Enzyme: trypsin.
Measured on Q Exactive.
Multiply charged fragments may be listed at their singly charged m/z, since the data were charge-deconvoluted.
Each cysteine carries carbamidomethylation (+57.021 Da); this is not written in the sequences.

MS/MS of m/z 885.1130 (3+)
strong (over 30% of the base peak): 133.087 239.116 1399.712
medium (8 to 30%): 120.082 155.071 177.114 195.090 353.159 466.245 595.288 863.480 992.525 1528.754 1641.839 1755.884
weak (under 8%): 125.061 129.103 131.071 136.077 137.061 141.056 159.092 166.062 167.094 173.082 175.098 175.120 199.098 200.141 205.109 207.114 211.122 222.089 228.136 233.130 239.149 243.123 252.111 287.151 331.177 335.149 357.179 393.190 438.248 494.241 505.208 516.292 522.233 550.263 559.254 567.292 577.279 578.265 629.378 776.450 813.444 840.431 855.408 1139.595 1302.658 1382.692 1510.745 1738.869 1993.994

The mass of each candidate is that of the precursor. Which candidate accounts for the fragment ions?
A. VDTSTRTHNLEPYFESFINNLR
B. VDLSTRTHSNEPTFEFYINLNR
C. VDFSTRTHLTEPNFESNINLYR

Choice A (VDTSTRTHNLEPYFESFINNLR). The counts of b and y ions that match are 13 for A, 3 for B and 1 for C.

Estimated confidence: 0.90
Assigned peaks: imm(F) 120.082 | imm(Y) 136.077 | y1 175.120 | int. NL-CO 200.141 | int. TH-CO 211.122 | int. NL 228.136 | int. TH 239.116 | int. HN 252.111 | int. THN-H2O 335.149 | int. THN 353.159 | int. NLE 357.179 | int. THNL 466.245 | int. HNLE 494.241 | y4 516.292 | y5 629.378 | y6 776.450 | y7 863.480 | y8 992.525 | y9 1139.595 | y10 1302.658 | y11-NH3 1382.692 | y11 1399.712 | y12-H2O 1510.745 | y12 1528.754 | y13 1641.839 | y14-NH3 1738.869 | y14 1755.884 | y16 1993.994